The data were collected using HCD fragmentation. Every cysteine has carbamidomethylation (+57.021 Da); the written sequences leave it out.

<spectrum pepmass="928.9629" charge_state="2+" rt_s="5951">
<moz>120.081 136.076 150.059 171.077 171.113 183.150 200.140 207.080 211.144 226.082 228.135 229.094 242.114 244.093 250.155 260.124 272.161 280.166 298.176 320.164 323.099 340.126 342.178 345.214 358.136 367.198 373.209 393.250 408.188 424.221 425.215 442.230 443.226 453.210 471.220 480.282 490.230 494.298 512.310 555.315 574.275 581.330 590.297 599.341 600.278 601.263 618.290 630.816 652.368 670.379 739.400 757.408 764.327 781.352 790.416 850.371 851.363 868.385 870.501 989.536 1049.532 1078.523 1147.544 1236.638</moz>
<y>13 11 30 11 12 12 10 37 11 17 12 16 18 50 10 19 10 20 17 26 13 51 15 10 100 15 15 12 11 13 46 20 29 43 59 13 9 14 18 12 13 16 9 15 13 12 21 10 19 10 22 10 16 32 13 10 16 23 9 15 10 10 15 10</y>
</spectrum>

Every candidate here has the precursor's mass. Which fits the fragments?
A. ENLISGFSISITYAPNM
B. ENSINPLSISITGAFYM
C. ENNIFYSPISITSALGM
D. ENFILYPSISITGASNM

Choice C, ENNIFYSPISITSALGM. Tally of matched b and y ions: 2 for A, 2 for B, 11 for C and 2 for D.

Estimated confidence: 0.99
Labelled peaks:
150.06: y1
207.08: y2
320.16: y3
989.54: y10
244.09: b2
358.14: b3
471.22: b4
618.29: b5
781.35: b6
868.39: b7
1078.52: b9
226.08: b2-H2O
340.13: b3-H2O
453.21: b4-H2O
600.28: b5-H2O
601.26: b5-NH3
764.33: b6-NH3
850.37: b7-H2O
851.36: b7-NH3
1147.54: b10-H2O
443.23: a4
590.30: a5
171.11: int. LG
183.15: int. PI-CO
200.14: int. NI-CO
211.14: int. PI
228.14: int. NI
229.09: int. NN
242.11: int. TSA-H2O
260.12: int. TSA
272.16: int. SAL
280.17: int. SPI-H2O
298.18: int. SPI
342.18: int. NNI
373.21: int. ITSA
424.22: int. IFY
512.31: int. PISIT
599.34: int. PISITS
120.08: F immonium
136.08: Y immonium